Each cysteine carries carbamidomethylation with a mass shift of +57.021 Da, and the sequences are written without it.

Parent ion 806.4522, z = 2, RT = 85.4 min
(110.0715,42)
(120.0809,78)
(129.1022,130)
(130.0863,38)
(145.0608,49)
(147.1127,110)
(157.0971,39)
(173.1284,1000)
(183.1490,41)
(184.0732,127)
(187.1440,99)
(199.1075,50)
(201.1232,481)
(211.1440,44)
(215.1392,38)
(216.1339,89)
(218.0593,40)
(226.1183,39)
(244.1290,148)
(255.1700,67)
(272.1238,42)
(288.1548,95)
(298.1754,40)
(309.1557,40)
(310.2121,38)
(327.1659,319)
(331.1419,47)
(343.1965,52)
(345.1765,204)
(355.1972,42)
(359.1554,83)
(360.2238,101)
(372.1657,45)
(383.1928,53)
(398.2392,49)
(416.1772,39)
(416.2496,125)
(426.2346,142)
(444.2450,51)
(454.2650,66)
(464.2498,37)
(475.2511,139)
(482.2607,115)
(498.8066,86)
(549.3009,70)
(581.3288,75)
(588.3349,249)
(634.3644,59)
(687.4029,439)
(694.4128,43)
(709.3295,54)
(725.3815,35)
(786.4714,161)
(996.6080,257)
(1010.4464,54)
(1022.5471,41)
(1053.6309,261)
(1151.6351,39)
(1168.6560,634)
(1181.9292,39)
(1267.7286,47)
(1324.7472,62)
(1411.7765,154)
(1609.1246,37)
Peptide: TVSGVN[Deamidated]GPLVVLDNVK
ID confidence: 99%
Chemical formula: C71H122N18O24
Organism: Phaffia rhodozyma
Explained peaks: a2 at 173.1284; y11 at 1168.6560; b2 at 201.1232; y6 at 687.4029; b4-H2O at 327.1659; y10 at 1053.6309; y9 at 996.6080; y5 at 588.3349; b4 at 345.1765; y7 at 786.4714; y14 at 1411.7765; int VSG at 244.1290; b5-H2O at 426.2346; y4 at 475.2511; y1-H2O at 129.1022; a5 at 416.2496; y1 at 147.1127; y3 at 360.2238; b3 at 288.1548; y9^2 at 498.8066; int SGVN[Deamidated] at 359.1554; y13 at 1324.7472; y12^2 at 634.3644; int N[Deamidated]GPL at 383.1928; y3-NH3 at 343.1965; b5 at 444.2450; int SG at 145.0608; y12 at 1267.7286; int PL at 211.1440; int GVN[Deamidated] at 272.1238; int PL-CO at 183.1490; int GV at 157.0971; int VSG-H2O at 226.1183; y11-NH3 at 1151.6351; int PLV at 310.2121; y1-NH3 at 130.0863

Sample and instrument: In terms of species, the sample is from Phaffia rhodozyma. Sample conditions: strain: CBS 6938; material: cells; time: 12 h culture; extract: K-ε-GG ubiquitin remnant peptide enrichment. Proteins were digested with trypsin. Acquisition: HCD on Q Exactive HF-X.